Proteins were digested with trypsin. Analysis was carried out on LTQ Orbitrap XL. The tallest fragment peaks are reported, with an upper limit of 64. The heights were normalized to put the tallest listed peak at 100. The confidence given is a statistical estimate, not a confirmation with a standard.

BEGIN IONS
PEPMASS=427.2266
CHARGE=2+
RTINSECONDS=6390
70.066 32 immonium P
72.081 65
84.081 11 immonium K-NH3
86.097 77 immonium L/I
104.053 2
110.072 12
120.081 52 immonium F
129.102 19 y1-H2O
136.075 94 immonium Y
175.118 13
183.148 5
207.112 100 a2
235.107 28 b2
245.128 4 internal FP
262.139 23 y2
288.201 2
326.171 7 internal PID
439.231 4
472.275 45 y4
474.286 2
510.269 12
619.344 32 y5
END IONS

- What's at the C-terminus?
  Lysine (K)

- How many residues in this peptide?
  Its length is 7 residues.

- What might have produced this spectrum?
  AYFPIDK
ID confidence: fairly high

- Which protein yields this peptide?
  oligopeptidase A (prlC, Q88RN3), residues 357 to 363.

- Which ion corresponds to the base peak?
  The signal at m/z 207.112 is annotated a2: the first 2 residues (AY), charge 1+, minus CO.

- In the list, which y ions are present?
  y2, y4 and y5.

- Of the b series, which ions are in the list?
  b2.